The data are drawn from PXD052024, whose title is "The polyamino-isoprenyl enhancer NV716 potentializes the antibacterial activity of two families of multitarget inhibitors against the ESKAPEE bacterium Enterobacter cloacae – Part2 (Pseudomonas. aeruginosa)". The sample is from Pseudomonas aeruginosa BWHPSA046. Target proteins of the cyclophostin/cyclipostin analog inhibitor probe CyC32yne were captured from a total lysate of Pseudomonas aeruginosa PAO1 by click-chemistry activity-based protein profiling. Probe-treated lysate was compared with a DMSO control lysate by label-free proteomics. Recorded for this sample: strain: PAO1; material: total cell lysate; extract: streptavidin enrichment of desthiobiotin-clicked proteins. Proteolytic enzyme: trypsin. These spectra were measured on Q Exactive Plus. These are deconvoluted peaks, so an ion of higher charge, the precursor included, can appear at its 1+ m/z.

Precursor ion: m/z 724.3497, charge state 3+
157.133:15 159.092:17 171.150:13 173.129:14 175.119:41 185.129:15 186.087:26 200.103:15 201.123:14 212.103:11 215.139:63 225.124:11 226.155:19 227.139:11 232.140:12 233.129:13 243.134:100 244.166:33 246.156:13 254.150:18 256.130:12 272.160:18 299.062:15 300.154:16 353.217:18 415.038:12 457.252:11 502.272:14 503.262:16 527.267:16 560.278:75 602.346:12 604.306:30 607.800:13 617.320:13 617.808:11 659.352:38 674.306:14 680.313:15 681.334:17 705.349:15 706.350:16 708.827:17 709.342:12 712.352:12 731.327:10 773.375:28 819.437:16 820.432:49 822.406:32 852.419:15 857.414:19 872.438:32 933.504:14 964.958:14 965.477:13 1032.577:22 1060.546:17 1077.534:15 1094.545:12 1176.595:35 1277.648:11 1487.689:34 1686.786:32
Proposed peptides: {"IELEAQASDAD(cam)VVVM(ox)GTHGR": 0.65, "IELEAQASD(cam)ADVVVM(ox)GTHGR": 0.05, "something else": 0.30}
Neutral mass: 2170.027 Da
Explained peaks, assuming the first: {"175.119": "y1", "215.139": "a2", "225.124": "b2-H2O", "232.140": "y2", "243.134": "b2", "527.267": "y5", "607.800": "y11 2+", "674.306": "y6", "708.827": "y13 2+", "773.375": "y7", "872.438": "y8", "964.958": "y18 2+", "1487.689": "y14", "1686.786": "y16"}